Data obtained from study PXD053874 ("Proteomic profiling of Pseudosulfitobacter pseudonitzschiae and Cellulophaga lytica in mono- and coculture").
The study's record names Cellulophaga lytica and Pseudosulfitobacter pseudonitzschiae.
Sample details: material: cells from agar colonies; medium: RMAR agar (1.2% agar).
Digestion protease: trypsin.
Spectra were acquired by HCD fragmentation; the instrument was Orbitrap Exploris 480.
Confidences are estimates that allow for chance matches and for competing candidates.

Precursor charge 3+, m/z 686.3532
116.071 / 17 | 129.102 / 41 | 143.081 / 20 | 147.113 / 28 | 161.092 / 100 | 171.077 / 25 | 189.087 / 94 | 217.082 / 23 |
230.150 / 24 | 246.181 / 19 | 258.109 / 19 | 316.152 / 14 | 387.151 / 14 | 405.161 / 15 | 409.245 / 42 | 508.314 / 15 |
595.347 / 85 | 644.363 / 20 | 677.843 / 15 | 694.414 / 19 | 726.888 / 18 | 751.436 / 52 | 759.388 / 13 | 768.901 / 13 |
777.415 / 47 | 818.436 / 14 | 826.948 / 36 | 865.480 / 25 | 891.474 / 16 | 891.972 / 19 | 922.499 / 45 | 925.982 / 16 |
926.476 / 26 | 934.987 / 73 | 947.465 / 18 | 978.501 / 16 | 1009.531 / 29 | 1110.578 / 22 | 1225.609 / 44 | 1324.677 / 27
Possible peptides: {"TSSEVTKVDTSGNGVSVYVK": "99%"}
Modifications: none; Elemental formula: C87H145N23O34; Monoisotopic mass: 2056.0324 Da; Matched intensity: 93%; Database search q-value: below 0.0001; Organism: Cellulophaga lytica; Order taken from the database: none
Annotated peaks:
116.071 / 17 <unassigned> | 129.102 / 41 <y1-H2O> | 143.081 / 20 <unassigned> | 147.113 / 28 <y1> | 161.092 / 100 <a2> | 171.077 / 25 <b2-H2O> | 189.087 / 94 <b2> | 217.082 / 23 <internal SE> |
230.150 / 24 <internal TK> | 246.181 / 19 <y2> | 258.109 / 19 <b3-H2O> | 316.152 / 14 <internal SEV> | 387.151 / 14 <b4-H2O> | 405.161 / 15 <b4> | 409.245 / 42 <y3> | 508.314 / 15 <y4> |
595.347 / 85 <y5> | 644.363 / 20 <unassigned> | 677.843 / 15 <unassigned> | 694.414 / 19 <y6> | 726.888 / 18 <y14²⁺> | 751.436 / 52 <y7> | 759.388 / 13 <unassigned> | 768.901 / 13 <y15-NH3²⁺> |
777.415 / 47 <y15²⁺> | 818.436 / 14 <y16-NH3²⁺> | 826.948 / 36 <y16²⁺> | 865.480 / 25 <y8> | 891.474 / 16 <y17²⁺> | 891.972 / 19 <y17²⁺ isotope> | 922.499 / 45 <y9> | 925.982 / 16 <y18-H2O²⁺> |
926.476 / 26 <y18-NH3²⁺> | 934.987 / 73 <y18²⁺> | 947.465 / 18 <b9> | 978.501 / 16 <y19²⁺> | 1009.531 / 29 <y10> | 1110.578 / 22 <y11> | 1225.609 / 44 <y12> | 1324.677 / 27 <y13>